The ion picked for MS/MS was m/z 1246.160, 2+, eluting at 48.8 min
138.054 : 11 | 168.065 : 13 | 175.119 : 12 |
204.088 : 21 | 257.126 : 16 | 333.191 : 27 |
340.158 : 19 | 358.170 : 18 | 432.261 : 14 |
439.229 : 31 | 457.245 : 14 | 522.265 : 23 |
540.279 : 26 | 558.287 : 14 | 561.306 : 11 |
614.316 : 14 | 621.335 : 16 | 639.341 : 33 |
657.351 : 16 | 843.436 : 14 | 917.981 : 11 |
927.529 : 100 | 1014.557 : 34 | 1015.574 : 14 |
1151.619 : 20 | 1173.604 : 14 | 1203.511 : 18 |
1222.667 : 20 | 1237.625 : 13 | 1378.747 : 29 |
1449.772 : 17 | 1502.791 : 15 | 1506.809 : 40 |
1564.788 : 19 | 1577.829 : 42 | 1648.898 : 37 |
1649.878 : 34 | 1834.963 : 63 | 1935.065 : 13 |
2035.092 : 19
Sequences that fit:
1. AGQTVTVWAAGAGVAHSPPSTLVWK: confident, 99%
Modified residues: none; Elemental formula: C114H175N31O32; Calculated monoisotopic mass: 2490.3019 Da; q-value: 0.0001; Species: Bos taurus; Precursor neutral mass: 2490.305 Da
Peaks accounted for: y2+ (333.191), y3+ (432.261), y8+ (927.529), y9+ (1014.557), y10+ (1151.619), y11+ (1222.667), y13+ (1378.747), y14+ (1449.772), y15+ (1506.809), y16+ (1577.829), y17+ (1648.898), y18+ (1834.963), y18++ (917.981), y20+ (2035.092), b3+ (257.126), b4+ (358.170), b5+ (457.245), b6+ (558.287), b7+ (657.351), b8+ (843.436), b17+ (1564.788), y23-NH3++ (1173.604), b4-H2O+ (340.158), b5-H2O+ (439.229), b6-H2O+ (540.279), b7-H2O+ (639.341), p-NH3++ (1237.625)

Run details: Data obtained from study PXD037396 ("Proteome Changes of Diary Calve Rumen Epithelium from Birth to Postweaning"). The specimen is from Bos taurus. Conditions of this sample: strain: Holstein; material: rumen epithelium. Protein cleavage by trypsin. MS/MS on Q Exactive HF, fragmentation by HCD.